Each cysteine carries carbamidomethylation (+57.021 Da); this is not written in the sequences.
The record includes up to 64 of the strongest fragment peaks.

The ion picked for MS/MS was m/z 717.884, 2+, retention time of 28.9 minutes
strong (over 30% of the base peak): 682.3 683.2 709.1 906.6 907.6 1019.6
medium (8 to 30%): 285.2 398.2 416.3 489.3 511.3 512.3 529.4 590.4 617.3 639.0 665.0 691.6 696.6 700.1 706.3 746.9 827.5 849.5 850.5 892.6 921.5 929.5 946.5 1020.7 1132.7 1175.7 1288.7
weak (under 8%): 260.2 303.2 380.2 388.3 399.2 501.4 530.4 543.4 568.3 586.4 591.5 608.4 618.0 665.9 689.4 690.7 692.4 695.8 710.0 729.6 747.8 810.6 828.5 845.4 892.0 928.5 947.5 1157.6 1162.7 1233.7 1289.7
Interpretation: SNTLIGCVTTQLK
Conf.: firm
Explained intensity: 63%
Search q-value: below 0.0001
Measured neutral mass: 1433.753 Da
What each peak is: 906.6 is y8 | 709.1 is parent-H2O²⁺ | 1019.6 is y9 | 907.6 is y8 iso1 | 489.3 is y4 | 529.4 is b5 | 398.2 is b4-H2O | 1020.7 is y9 iso1 | 511.3 is b5-H2O | 1288.7 is b12 | 590.4 is y5 | 849.5 is y7 | 416.3 is b4 | 946.5 is b9 | 1175.7 is b11 | 929.5 is b9-NH3 | 285.2 is b3-H2O | 1132.7 is y10 | 827.5 is b8-H2O | 689.4 is y6 | 303.2 is b3 | 928.5 is b9-H2O | 608.4 is y11-H2O²⁺ | 1289.7 is b12 iso1 | 568.3 is b6-H2O | 591.5 is y5 iso1 | 586.4 is b6 | 845.4 is b8 | 530.4 is b5 iso1 | 260.2 is y2 | 1233.7 is y11 | 1157.6 is b11-H2O | 947.5 is b9 iso1

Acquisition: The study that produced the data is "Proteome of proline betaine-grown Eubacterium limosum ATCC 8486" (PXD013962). The sample was prepared from Eubacterium limosum. Experimental condition: strain: ATCC 8486; material: cells; medium: defined medium with 50 mM proline betaine; treatment: growth substrate proline betaine. Proteolysis: trypsin. The measurements were made on Orbitrap Fusion. Fragment masses are of low resolution, good to about 0.5 m/z.